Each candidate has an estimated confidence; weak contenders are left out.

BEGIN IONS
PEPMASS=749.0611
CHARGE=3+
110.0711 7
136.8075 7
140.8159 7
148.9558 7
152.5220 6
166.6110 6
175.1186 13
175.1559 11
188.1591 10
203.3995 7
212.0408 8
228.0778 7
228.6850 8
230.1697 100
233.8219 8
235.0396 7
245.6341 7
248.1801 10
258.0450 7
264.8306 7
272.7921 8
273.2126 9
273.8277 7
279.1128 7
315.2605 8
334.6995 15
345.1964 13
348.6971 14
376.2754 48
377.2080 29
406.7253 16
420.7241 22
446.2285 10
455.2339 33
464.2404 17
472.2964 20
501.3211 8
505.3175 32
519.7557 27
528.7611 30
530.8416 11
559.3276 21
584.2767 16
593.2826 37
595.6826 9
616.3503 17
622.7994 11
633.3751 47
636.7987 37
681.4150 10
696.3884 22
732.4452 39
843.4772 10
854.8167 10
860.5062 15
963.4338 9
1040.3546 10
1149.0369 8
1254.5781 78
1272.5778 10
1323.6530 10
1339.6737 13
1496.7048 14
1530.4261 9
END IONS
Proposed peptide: (tmt)-LESHGSSEESLQVQEK(tmt), secure, 99%
Mods: a TMT 6/10/11-plex tag on the N-terminus and a TMT 6/10/11-plex tag on K16
Molecular formula: C89[13C]8H159N23[15N]2O35
Calculated mass: 2244.1640 Da
Explained intensity: 68%
Cleavages seen: 14 of 15
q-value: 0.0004
Protein's organism: Mus musculus
What each peak is: 110.0711 is immonium H, 230.1697 is tag ion, 315.2605 is a1, 348.6971 is b4^2+, 376.2754 is y1, 377.2080 is b5^2+, 420.7241 is b6^2+, 455.2339 is b7-H2O^2+, 464.2404 is b7^2+, 472.2964 is b2, 505.3175 is y2, 519.7557 is b8-H2O^2+, 528.7611 is b8^2+, 559.3276 is b3, 584.2767 is b9-H2O^2+, 593.2826 is b9^2+, 616.3503 is y3-NH3, 633.3751 is y3, 636.7987 is b10^2+, 696.3884 is b4, 732.4452 is y4, 843.4772 is y5-NH3, 860.5062 is y5, 1254.5781 is b10-H2O, 1496.7048 is b12-NH3

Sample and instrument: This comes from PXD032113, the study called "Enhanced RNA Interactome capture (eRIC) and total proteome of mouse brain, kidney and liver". The sample was taken from Mus musculus. Sample conditions: strain: C57BL/6J; genotype: wild type. Proteins were proteolysed with trypsin. Analysis was carried out on Orbitrap Fusion Lumos.